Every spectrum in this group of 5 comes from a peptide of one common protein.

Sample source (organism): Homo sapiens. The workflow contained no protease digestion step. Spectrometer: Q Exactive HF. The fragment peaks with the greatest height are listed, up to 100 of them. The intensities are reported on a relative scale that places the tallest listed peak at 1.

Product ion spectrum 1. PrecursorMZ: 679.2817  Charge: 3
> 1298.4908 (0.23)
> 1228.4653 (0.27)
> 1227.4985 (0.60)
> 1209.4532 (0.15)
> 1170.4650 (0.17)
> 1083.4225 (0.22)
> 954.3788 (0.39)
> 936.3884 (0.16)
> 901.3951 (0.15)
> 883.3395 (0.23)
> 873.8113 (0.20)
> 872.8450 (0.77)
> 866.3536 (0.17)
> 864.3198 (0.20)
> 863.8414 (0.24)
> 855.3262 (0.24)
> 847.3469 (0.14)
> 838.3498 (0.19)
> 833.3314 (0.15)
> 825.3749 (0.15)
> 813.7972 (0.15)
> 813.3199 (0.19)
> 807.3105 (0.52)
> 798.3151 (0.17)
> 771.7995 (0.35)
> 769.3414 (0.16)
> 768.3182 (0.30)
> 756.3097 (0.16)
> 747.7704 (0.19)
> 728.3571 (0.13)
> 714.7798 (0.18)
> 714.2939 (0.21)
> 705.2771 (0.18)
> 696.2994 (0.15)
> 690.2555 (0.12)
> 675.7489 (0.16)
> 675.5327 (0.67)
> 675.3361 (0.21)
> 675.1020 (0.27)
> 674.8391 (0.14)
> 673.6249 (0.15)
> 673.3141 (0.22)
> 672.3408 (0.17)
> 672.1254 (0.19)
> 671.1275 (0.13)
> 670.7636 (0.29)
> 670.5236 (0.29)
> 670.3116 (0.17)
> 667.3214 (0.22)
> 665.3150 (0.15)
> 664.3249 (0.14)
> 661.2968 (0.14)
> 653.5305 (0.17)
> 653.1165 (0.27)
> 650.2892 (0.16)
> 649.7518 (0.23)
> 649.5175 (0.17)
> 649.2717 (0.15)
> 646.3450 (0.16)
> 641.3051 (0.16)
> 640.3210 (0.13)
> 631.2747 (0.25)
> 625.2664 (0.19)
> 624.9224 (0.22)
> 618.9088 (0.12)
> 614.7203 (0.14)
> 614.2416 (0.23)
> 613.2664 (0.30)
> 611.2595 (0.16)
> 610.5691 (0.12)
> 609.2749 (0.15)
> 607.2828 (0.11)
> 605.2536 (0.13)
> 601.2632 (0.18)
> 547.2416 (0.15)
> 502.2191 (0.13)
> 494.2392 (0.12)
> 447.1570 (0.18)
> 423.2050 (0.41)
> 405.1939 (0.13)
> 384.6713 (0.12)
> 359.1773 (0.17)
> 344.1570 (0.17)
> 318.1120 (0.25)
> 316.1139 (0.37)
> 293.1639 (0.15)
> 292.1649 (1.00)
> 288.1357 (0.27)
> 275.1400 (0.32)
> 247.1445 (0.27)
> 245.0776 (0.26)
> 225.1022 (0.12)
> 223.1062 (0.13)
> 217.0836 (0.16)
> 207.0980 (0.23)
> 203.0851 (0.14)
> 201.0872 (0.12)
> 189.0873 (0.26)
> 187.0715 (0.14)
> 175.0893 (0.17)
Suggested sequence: YKMADEAGSEADHEGTHST
Confidence in the match: high
Peak annotations: b2 = 292.16, y17²⁺ = 872.85, y12 = 1227.50, y16²⁺ = 807.31, b3 = 423.21, y9 = 954.38, ADE internal = 316.11, y15²⁺ = 771.80, b2-NH3 = 275.14, y7 = 768.32, y6-H2O = 613.27, y2-H2O = 189.09, DE internal = 245.08, MAD internal = 318.11, y6 = 631.27, y17-H2O²⁺ = 863.84, y2 = 207.10, y8 = 883.34, y12²⁺ = 614.24, y10 = 1083.42, y18³⁺ = 624.92, y14²⁺ = 714.29, y14-H2O²⁺ = 705.28, MADE internal = 447.16, y11 = 1170.47, MA-CO internal = 175.09, y3 = 344.16, y16-H2O²⁺ = 798.32, b9-NH3 = 936.39, SE internal = 217.08, b5 = 609.27, y12-H2O = 1209.45, AD internal = 187.07, MA internal = 203.09, b3-H2O = 405.19, y5 = 502.22, y12-H2O²⁺ = 605.25, y4²⁺ = 223.11, EA internal = 201.09, b4 = 494.24, y7²⁺ = 384.67

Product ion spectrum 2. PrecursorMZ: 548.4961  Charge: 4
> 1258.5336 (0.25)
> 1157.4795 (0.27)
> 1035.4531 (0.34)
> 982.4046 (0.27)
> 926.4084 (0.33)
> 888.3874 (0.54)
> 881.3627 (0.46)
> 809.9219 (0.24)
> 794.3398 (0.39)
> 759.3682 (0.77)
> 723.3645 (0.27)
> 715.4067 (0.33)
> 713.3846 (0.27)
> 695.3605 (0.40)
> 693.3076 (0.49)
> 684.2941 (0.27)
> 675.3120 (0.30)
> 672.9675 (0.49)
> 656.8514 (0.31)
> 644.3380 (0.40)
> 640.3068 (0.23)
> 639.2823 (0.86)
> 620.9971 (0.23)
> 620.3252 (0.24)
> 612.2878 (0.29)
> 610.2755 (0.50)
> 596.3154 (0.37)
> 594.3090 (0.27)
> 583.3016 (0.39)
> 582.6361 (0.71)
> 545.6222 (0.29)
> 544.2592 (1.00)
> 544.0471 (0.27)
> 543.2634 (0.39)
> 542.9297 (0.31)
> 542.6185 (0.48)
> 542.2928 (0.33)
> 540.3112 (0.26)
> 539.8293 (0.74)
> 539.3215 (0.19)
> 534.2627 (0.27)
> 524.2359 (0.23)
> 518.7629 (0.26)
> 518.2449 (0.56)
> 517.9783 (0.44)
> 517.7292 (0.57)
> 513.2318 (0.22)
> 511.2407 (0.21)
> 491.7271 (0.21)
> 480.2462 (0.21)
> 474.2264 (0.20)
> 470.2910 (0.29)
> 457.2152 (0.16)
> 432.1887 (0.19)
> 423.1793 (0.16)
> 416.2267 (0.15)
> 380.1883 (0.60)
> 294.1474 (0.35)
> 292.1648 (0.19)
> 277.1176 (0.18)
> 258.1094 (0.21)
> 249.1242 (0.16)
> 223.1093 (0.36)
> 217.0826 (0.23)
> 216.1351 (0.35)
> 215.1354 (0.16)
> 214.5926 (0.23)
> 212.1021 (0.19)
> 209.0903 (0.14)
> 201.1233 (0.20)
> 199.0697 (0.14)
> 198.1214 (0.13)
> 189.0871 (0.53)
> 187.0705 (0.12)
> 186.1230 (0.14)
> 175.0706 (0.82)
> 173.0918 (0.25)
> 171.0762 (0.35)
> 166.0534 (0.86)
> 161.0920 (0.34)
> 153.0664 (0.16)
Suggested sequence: SSTSYNRGDSTFESKSYKM[Oxidation]
Confidence in the match: high
Peak annotations: y1 = 166.05, y16³⁺ = 639.28, b2 = 175.07, y6 = 759.37, y6²⁺ = 380.19, y8²⁺ = 518.24, y15³⁺ = 610.28, y17³⁺ = 672.97, y2 = 294.15, y10²⁺ = 612.29, y4-CH4SO = 480.25, b3-H2O = 258.11, y2-NH3 = 277.12, y3 = 457.22

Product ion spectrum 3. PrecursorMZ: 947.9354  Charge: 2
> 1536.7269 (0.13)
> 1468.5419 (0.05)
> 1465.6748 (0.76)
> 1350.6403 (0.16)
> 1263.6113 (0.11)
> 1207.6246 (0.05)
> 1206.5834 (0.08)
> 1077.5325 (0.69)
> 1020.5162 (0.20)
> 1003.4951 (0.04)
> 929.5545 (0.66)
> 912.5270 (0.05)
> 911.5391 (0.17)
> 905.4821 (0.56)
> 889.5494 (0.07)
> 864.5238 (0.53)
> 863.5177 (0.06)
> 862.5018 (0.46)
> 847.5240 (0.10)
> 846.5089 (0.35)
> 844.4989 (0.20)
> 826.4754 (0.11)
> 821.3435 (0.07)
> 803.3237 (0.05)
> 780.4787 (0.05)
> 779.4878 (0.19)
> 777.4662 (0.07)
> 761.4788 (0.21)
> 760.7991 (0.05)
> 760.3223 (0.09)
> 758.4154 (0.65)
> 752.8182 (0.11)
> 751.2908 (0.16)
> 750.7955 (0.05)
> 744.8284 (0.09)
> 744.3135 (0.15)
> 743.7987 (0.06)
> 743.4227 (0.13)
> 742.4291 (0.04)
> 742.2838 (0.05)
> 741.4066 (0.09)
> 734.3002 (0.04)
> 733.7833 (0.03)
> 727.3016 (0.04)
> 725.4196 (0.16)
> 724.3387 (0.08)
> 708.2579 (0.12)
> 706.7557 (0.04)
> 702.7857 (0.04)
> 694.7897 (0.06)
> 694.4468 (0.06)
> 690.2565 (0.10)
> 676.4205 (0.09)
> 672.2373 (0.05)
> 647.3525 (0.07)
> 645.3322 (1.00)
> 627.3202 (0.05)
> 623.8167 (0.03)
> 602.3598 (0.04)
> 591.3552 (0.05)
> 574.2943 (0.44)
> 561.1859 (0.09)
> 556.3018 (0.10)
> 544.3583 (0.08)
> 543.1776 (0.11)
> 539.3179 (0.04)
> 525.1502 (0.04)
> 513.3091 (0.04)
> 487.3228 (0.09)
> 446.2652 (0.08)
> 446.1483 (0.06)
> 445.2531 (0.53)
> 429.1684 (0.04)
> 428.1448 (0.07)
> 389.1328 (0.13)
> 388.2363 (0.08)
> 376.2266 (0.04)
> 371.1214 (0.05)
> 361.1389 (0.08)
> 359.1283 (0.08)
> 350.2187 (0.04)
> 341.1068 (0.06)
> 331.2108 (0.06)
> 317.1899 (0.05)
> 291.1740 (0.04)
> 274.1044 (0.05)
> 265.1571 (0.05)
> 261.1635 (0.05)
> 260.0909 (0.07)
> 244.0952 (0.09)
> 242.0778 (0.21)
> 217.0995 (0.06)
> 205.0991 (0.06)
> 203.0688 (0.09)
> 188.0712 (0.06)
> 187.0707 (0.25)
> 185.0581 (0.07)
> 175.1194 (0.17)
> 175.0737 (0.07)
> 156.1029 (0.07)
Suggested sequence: AWTADSGEGDFLAEGGGVR
Confidence in the match: high
Peak annotations: y7 = 645.33, y15 = 1465.67, y11 = 1077.53, y8 = 758.42, y9 = 905.48, y5 = 445.25, y6 = 574.29, AD internal = 187.07, DSG-H2O internal = 242.08, y10 = 1020.52, y1 = 175.12, y14 = 1350.64, DSGE internal = 389.13, y13 = 1263.61, DS internal = 203.07, y16-NH3²⁺ = 760.32, GEG internal = 244.10, y15-H2O²⁺ = 724.34, y4 = 388.24, y12 = 1206.58, DS-H2O internal = 185.06, DSG internal = 260.09, DS-CO internal = 175.07, y3 = 331.21, ADS internal = 274.10, y7-H2O = 627.32, y10-NH3 = 1003.50

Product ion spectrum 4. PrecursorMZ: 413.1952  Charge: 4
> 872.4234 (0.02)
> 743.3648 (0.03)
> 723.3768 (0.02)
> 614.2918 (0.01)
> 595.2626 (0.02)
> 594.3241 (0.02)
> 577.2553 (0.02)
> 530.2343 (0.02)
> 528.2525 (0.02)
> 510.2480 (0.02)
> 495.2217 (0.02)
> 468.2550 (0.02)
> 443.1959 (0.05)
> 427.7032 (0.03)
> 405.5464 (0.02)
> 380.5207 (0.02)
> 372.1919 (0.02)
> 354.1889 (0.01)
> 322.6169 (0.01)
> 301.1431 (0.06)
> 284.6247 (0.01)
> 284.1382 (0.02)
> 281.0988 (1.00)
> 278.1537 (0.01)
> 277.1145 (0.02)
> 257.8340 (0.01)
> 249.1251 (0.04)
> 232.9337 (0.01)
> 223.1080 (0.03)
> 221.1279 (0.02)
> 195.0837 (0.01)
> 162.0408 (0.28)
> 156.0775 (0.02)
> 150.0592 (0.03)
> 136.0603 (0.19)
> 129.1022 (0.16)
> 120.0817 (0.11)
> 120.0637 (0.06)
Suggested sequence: NRGDSTFESKSYKM
Confidence in the match: high
Peak annotations: imm. F = 120.08, b4 = 443.20, y6 = 743.36, y1 = 150.06, y7-H2O²⁺ = 427.70, y8²⁺ = 510.25, b5 = 530.23, y6²⁺ = 372.19, y7 = 872.42, y4 = 528.25, b3-NH3²⁺ = 156.08, y2 = 278.15

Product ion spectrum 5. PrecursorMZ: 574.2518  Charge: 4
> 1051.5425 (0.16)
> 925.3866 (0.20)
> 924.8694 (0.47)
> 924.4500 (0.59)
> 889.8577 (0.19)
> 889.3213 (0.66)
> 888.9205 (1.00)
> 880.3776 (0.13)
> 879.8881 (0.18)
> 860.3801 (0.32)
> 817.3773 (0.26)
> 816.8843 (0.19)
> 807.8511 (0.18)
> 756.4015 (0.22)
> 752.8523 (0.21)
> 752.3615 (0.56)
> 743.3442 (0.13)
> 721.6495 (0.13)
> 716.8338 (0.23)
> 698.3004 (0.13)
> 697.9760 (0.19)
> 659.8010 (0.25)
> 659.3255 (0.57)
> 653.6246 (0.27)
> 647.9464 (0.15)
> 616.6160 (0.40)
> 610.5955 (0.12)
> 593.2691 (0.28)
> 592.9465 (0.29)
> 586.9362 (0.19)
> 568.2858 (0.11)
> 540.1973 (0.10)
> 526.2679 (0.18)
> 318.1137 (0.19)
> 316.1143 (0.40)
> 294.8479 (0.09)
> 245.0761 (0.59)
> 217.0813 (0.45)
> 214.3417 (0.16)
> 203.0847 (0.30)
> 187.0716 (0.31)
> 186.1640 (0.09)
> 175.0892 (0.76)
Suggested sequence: MADEAGSEADHEGTHSTKRGHA
Confidence in the match: high
Peak annotations: y17²⁺ = 888.92, a2 = 175.09, DE internal = 245.08, y12²⁺ = 659.33, y14²⁺ = 752.36, SE internal = 217.08, y18³⁺ = 616.62, ADE internal = 316.11, y16²⁺ = 860.38, AD internal = 187.07, b2 = 203.08, y17³⁺ = 592.95, y13²⁺ = 716.83, y7 = 756.40, y20³⁺ = 697.98, y15²⁺ = 816.88, b3 = 318.11, y17-H2O²⁺ = 879.89, y10²⁺ = 526.27, y10 = 1051.54, y17-NH3²⁺ = 880.38, y14-H2O²⁺ = 743.34, y21³⁺ = 721.65

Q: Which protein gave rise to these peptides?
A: Fibrinogen alpha chain (FGA, P02671).

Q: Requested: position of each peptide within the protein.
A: AWTADSGEGDFLAEGGGVR (17-35), SSTSYNRGDSTFESKSYKM (585-603), NRGDSTFESKSYKM (590-603), YKMADEAGSEADHEGTHST (601-619), MADEAGSEADHEGTHSTKRGHA (603-624).

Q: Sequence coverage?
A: Coverage: 59 of 866 residues, 7%.